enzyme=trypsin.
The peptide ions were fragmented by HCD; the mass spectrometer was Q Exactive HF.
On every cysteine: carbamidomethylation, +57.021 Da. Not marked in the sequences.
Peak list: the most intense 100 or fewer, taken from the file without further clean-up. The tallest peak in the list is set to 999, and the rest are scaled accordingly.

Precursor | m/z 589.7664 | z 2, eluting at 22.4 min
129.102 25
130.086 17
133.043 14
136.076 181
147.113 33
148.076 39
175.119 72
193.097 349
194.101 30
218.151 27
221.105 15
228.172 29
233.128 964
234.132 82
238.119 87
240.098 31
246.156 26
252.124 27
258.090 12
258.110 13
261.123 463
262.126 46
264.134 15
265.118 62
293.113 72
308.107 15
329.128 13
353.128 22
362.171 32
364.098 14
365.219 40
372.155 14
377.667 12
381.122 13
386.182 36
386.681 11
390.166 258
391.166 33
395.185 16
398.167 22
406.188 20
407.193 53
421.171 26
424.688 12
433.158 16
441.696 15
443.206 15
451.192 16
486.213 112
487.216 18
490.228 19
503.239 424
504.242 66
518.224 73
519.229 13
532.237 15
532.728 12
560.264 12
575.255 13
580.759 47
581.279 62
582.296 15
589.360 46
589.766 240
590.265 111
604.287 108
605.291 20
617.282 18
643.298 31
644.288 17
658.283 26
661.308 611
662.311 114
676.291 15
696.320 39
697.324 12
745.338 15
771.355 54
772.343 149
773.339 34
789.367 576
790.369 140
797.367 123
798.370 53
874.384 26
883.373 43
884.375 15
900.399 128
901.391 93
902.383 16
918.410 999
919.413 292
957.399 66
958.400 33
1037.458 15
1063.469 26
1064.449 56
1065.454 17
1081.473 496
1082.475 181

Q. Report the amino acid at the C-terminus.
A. The residue is arginine (R).

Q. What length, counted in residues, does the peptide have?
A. It has 10 residues.

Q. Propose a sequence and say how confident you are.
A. PYEQGTPCAR, 0.99

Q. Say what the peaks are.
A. y8 = 918.410, a2 = 233.128, y6 = 661.308, y7 = 789.367, y9 = 1081.473, b2 = 261.123, y4 = 503.239, y8 M+1 = 919.413, b3 = 390.166, precursor^2+ = 589.766, imm(Y) = 136.076, y9 M+1 = 1082.475, y7-NH3 = 772.343, y7 M+1 = 790.369, y8-H2O = 900.399, y6 M+1 = 662.311, y4-NH3 = 486.213, precursor^2+ M+1 = 590.265, y5 = 604.287, y8-NH3 = 901.391, a2 M+1 = 234.132, b4 = 518.224, y1 = 175.119, int YE = 293.113, y4 M+1 = 504.242, int YE-CO = 265.118, y9-NH3 = 1064.449, y7-H2O = 771.355, precursor-H2O^2+ = 580.759, b2 M+1 = 262.126, y7-H2O^2+ = 386.182, y7-NH3 M+1 = 773.339, b3 M+1 = 391.166, a3 = 362.171, y6-H2O = 643.298, int EQ-H2O = 240.098, y9-H2O = 1063.469, b6-H2O = 658.283, int YEQ = 421.171, y2 = 246.156, y3 = 406.188, y5 M+1 = 605.291, a4 = 490.228, y4-NH3 M+1 = 487.216, y9-NH3 M+1 = 1065.454, y6-NH3 = 644.288, y8-NH3^2+ = 451.192, y7^2+ = 395.185, b6 = 676.291, y9-H2O^2+ = 532.237, imm(C(cam)) = 133.043, b3-H2O = 372.155, b4 M+1 = 519.229, int EQ = 258.110, int PCA = 329.128, int PC = 258.090, y9-NH3^2+ = 532.728, y7-H2O^2+ M+1 = 386.681

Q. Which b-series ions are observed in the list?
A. b2, b3, b4 and b6.

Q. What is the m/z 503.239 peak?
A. At m/z 503.239: y4, corresponding to the last 4 residues (PCAR), charge 1+.

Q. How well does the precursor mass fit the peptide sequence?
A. The calculated m/z equals 589.7666; accordingly, the error equals -0.3 ppm.